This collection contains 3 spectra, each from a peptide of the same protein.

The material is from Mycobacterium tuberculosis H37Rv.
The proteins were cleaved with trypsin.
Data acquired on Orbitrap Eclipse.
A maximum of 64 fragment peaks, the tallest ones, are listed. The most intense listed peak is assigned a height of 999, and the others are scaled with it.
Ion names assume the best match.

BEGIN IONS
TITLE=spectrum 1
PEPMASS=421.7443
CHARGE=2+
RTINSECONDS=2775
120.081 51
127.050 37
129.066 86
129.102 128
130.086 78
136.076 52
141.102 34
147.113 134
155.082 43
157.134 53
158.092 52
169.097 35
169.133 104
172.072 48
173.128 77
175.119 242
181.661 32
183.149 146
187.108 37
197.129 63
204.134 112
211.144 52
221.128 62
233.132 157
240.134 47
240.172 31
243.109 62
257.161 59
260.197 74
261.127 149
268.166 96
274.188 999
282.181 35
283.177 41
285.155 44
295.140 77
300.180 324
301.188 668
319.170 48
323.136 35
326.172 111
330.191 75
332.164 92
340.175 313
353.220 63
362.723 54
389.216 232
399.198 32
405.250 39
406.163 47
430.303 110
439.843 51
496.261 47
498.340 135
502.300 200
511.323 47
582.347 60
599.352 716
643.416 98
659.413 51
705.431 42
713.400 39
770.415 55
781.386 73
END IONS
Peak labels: {"y1-H2O": 129.102, "y1-NH3": 130.086, "y1": 147.113, "y2-NH3": 187.108, "b2-CH4SO": 197.129, "y2": 204.134, "a2": 233.132, "b2": 261.127, "b3-CH4SO": 268.166, "y3-H2O": 283.177, "y3": 301.188, "b3": 332.164, "y5": 511.323}
Peptide call: M(ox)LAPIPGK
ID confidence: firm
Alternative assignments: -
Probably co-isolated: AGNPLDVR [z=2] - b2 129.066, y1 175.119, b3 243.109, y2 274.188, y3 389.216, y4 502.300, y5 599.352, y7 770.415

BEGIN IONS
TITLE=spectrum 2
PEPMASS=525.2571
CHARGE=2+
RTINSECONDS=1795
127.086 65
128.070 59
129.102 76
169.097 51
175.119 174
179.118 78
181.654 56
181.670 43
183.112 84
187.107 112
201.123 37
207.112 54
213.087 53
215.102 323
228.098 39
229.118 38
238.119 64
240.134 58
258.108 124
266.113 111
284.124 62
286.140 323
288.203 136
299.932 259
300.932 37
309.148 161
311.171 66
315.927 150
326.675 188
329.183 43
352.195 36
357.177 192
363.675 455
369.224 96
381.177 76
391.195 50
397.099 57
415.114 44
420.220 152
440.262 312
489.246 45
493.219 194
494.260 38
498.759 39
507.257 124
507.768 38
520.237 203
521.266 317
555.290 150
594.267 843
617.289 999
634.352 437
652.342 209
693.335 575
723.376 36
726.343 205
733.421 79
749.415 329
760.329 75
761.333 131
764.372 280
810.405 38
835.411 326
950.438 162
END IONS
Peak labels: {"y1": 175.119, "a2": 187.107, "b2": 215.102, "DAA internal": 258.108, "b3": 286.140, "a4": 329.183, "b4": 357.177, "y4": 493.219, "y5": 594.267, "y6": 693.335, "y7": 764.372, "y8": 835.411, "y9": 950.438}
Peptide call: VDAAVTGC(cam)TR
ID confidence: firm
Alternative assignments: -
Probably co-isolated: SSANTNTSSAPDAPPR [z=3] - y3 369.224, y4 440.262, y5 555.290, y6 652.342, y7 723.376

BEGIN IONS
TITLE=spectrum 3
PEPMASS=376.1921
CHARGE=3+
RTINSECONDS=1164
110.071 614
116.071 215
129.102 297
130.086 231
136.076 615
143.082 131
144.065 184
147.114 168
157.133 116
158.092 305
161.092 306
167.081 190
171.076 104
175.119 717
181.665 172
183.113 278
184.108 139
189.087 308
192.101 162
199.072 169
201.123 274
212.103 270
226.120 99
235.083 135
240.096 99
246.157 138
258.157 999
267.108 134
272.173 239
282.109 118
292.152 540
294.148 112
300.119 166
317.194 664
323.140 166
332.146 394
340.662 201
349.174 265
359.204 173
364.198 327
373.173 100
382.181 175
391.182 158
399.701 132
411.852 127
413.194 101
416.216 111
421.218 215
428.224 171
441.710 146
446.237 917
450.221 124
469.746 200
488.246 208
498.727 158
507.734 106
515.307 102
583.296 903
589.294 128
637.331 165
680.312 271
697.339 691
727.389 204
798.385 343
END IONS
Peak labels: {"y1-NH3": 158.092, "a2": 161.092, "b2-H2O": 171.076, "y1": 175.119, "b2": 189.087, "y4++": 258.157, "y2": 272.173, "PDS-H2O internal": 282.109, "PDS internal": 300.119, "y6++": 364.198, "y7++": 421.218, "y8++": 469.746, "y4": 515.307, "y6": 727.389}
Peptide call: TSPNPDSRPR
ID confidence: firm
Alternative assignments: -

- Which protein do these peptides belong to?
  DNA translocase FtsK (ftsK, P9WNA3).

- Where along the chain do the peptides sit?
  TSPNPDSRPR (154-163), VDAAVTGCTR (379-388), MLAPIPGK (426-433).

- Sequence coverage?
  Of 831 residues, they cover 28 (3%).